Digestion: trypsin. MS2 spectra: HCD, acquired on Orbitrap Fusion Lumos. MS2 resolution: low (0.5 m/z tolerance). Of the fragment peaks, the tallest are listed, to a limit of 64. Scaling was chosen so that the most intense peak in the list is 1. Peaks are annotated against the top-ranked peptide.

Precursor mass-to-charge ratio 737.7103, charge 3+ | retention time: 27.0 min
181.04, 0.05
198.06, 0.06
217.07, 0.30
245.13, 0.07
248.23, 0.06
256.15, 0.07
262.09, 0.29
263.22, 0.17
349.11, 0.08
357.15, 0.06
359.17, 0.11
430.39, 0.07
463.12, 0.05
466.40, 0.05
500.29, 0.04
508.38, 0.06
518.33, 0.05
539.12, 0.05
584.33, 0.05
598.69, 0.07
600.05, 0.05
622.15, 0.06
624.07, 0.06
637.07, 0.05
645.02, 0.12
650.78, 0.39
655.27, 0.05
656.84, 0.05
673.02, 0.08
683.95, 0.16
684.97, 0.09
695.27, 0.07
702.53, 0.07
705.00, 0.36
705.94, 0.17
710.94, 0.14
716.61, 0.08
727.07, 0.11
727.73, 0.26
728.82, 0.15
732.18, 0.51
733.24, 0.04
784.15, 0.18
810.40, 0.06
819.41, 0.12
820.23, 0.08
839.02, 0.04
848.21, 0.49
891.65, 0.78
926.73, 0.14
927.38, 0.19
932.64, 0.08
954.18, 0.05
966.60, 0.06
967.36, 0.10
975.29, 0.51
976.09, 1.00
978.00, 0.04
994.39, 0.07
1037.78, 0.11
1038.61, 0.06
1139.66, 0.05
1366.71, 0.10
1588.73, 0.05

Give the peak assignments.
| m/z | ion |
|---|---|
| 891.65 | y18^2+ |
| 975.29 | y20^2+ |
| 848.21 | y17^2+ |
| 650.78 | y20^3+ |
| 262.09 | b2 |
| 727.73 | y14^2+ |
| 927.38 | y19^2+ |
| 784.15 | y15^2+ |
| 683.95 | y13^2+ |
| 819.41 | y16^2+ |
| 359.17 | b3 |
| 1366.71 | y13 |
| 349.11 | y3 |
| 430.39 | b4 |
| 245.13 | b2-NH3 |
| 966.60 | y20-H2O^2+ |
| 810.40 | y16-H2O^2+ |
| 248.23 | y2 |
| 463.12 | y4 |
| 1139.66 | y11-NH3 |
| 839.02 | y17-H2O^2+ |
| 500.29 | b5-NH3 |

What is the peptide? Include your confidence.
1) M[Oxidation]NPASGALSPLPRPNGTANTTK, 0.99

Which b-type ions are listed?
b2, b3 and b4.

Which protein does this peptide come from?
AMMECR1-like protein (AMMECR1L, Q6DCA0, Homo sapiens), residues 79 to 100.